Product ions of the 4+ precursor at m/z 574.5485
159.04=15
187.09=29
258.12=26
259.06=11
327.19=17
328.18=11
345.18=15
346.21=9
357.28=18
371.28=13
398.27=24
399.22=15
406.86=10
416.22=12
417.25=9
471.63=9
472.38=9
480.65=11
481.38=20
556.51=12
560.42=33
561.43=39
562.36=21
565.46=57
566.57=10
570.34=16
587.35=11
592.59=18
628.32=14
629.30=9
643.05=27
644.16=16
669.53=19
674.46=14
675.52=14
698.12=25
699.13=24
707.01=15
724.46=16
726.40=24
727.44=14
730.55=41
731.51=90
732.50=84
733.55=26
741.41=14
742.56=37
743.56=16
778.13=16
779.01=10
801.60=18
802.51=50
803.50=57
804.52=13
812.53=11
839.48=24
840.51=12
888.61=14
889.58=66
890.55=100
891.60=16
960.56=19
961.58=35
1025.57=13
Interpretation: QFHSQIAAQTSASVLAEELHK, 0.99
Formula: C100H159N29O33 | Precursor error: -0.3 ppm | Bonds covered: 9 of 20 | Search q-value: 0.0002 | Protein: Kinectin (KTN1, Q86UP2) | Location: 587-607 | Peptide ends: one end was not made by the enzyme
Peak identities: 742.56 is y14++ | 643.05 is y12++ | 258.12 is b2-H2O+ | 839.48 is y7+ | 726.40 is y6+ | 592.59 is y11++ | 570.34 is p-H2O++++ | 778.13 is y15++ | 707.01 is y13++ | 727.44 is y6+ isotope | 628.32 is b5+ | 741.41 is b6+ | 371.28 is b6++ | 1025.57 is y9+ | 840.51 is y7+ isotope | 406.86 is b7++

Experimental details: The sample was taken from Homo sapiens. Recorded for this sample: strain: HEK293 Flp-In T-REx; material: centrosome-nucleus complexes; extract: streptavidin pull-down (BioID). The sample was digested using trypsin. Instrument: Orbitrap Fusion (fragmentation by CID). MS2 resolution: low (0.5 m/z tolerance).